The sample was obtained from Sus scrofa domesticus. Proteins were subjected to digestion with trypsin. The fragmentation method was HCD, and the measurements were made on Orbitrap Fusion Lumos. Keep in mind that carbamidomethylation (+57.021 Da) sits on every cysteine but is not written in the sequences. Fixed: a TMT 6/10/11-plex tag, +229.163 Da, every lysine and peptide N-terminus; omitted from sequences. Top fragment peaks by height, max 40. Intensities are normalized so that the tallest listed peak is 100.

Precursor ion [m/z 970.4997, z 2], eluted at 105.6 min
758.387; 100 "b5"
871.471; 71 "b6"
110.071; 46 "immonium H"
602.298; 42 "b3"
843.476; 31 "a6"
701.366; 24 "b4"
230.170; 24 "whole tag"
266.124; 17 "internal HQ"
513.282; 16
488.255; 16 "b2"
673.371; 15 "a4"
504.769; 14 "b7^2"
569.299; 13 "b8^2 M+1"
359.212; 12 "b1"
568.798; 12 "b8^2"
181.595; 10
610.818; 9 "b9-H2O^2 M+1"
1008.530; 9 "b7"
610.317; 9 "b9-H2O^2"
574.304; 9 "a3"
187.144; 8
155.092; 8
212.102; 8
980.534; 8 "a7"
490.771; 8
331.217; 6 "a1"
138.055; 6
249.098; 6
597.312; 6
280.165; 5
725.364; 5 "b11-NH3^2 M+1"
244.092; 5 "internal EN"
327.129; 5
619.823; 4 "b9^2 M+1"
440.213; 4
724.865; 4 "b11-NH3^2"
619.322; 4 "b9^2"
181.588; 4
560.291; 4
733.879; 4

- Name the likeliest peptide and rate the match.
  1) EENVGLHQTLDQTLN, 99%